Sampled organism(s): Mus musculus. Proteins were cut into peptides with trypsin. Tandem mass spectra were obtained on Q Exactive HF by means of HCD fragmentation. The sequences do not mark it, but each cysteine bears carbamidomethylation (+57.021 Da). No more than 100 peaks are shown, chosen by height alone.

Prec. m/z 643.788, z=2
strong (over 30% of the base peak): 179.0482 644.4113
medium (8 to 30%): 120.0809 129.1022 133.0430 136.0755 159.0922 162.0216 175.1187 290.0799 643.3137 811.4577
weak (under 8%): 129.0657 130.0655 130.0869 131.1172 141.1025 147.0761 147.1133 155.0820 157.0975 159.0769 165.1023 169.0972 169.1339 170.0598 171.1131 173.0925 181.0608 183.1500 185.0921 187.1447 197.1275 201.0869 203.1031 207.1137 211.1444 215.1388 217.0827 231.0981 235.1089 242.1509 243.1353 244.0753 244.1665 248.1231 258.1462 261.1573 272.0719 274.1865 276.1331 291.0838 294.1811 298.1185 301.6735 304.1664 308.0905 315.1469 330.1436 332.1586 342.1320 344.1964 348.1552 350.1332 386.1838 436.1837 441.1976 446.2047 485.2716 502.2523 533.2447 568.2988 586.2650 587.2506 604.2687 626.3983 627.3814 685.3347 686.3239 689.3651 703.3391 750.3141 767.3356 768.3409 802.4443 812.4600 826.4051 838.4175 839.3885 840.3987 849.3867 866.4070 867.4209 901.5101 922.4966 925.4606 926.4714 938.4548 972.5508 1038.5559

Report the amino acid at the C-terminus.
Cysteine, symbol C.

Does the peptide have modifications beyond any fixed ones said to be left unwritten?
Nope.

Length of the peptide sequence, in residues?
Residues: 11.

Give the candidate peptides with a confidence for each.
VPAYNSAYIEC
Estimated probability: 0.99

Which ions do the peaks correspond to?
133.0430 C(cam) immonium, 136.0755 Y immonium, 169.1339 a2+, 179.0482 y1+, 197.1275 b2+, 290.0799 y2-H2O+, 291.0838 y2-H2O+ M+1, 308.0905 y2+, 332.1586 int. PAY, 436.1837 int. AYNS, 446.2047 int. PAYN, 604.2687 int. PAYNSA, 685.3347 b7-H2O+, 703.3391 b7+, 849.3867 b8-NH3+, 866.4070 b8+

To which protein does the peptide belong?
Mucin-2 (Fcgbpl1, E9PVG8), residues 663 to 673.